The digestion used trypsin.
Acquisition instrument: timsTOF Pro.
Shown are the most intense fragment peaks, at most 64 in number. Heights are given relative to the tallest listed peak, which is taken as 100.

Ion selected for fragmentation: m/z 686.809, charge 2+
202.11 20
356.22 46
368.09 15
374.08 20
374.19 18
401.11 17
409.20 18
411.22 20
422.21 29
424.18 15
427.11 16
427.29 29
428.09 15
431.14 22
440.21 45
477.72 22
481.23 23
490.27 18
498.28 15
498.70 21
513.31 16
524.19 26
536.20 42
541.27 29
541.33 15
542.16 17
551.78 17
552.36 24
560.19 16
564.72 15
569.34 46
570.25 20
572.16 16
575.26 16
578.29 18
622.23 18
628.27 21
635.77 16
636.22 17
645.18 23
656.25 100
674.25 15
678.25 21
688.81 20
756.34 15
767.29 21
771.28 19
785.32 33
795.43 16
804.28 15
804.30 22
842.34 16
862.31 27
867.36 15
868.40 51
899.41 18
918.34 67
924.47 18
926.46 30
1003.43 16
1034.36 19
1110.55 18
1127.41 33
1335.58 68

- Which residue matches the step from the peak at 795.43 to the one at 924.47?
  Peak-to-peak difference 129.04; matches glutamate (E), residue mass 129.04.

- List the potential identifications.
  ELLVGGPEEGEED 99%

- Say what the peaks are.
  356.22,b3
431.14,y4-H2O
541.33,a6
560.19,y5-H2O
569.34,b6
795.43,b8
804.28,y7
918.34,y9
924.47,b9
1110.55,b11

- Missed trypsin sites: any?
  No missed cleavages.

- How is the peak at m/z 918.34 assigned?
  Identity of m/z 918.34: y9 - the last 9 residues (GGPEEGEED), charge 1+.